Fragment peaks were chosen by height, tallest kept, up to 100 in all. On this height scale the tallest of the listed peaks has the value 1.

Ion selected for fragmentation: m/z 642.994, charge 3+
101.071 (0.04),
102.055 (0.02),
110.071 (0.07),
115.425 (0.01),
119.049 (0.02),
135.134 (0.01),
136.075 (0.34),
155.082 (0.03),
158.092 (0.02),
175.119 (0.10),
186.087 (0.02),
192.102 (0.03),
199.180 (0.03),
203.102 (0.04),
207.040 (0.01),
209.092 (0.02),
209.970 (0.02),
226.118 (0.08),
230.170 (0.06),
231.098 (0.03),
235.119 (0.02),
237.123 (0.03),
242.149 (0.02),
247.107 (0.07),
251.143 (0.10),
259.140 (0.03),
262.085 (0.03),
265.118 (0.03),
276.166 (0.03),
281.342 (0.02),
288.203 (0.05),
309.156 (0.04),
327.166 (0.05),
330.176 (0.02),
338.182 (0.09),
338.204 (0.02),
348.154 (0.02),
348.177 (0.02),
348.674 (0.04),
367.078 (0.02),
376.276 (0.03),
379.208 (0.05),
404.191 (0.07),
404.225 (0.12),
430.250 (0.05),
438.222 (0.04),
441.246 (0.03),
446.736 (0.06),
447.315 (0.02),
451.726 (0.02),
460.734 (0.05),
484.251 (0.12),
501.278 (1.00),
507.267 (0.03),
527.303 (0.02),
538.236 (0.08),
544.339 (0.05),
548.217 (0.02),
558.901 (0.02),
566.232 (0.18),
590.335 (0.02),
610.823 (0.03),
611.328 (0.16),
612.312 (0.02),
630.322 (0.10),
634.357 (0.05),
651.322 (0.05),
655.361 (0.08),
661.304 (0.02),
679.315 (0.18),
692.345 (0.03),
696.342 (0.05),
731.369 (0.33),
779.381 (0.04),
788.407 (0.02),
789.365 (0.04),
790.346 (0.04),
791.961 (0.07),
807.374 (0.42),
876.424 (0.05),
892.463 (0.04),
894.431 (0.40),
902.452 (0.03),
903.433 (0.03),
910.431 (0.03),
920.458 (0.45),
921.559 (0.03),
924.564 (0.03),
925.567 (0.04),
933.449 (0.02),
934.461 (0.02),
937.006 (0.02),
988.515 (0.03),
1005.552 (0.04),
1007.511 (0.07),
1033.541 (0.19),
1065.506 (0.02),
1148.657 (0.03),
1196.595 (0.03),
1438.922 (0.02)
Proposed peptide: DGQQHIQLLYTEPGATR
Assignment confidence: 99%
Modified residues: none
Cleavages seen: 11 of 16
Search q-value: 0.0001
Protein match: Thrombospondin-like N-terminal domain-containing protein (COL18A1, A0ABI7ZPG2)
Residues: 316-332
Residues whose order the peaks leave open: D1-H5, G14-A15
Explained peaks: 501.278 -> y5, 920.458 -> b8, 807.374 -> b7, 894.431 -> y8, 136.075 -> imm. Y, 731.369 -> y7, 1033.541 -> b9, 679.315 -> b6, 566.232 -> b5, 484.251 -> y5-NH3, 404.225 -> y4, 251.143 -> y5^2, 630.322 -> y6, 175.119 -> y1, 538.236 -> a5, 226.118 -> int. PGA, 404.191 -> b7^2, 247.107 -> int. YT-H2O, 1007.511 -> y9, 110.071 -> imm. H, 876.424 -> y8-H2O, 379.208 -> int. QHI, 460.734 -> b8^2, 651.322 -> a6, 327.166 -> int. PGAT, 790.346 -> b7-NH3, 779.381 -> a7, 892.463 -> a8, 203.102 -> int. TE-CO, 101.071 -> imm. Q, 789.365 -> b7-H2O, 1005.552 -> a9, 231.098 -> int. TE, 155.082 -> int. PG, 902.452 -> b8-H2O, 903.433 -> b8-NH3, 1196.595 -> b10, 276.166 -> y2, 237.123 -> int. YT-CO, 507.267 -> int. QQHI, 265.118 -> int. YT, 259.140 -> y2-NH3, 102.055 -> imm. E, 612.312 -> y6-H2O, 158.092 -> y1-NH3, 330.176 -> y3-NH3, 451.726 -> b8-H2O^2, 242.149 -> int. IQ, 661.304 -> b6-H2O, 548.217 -> b5-H2O, 186.087 -> int. GQ

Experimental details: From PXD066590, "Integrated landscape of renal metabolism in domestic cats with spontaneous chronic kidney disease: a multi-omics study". Sample organism: Felis catus. Protease used: trypsin. Instrument | Orbitrap Fusion Lumos.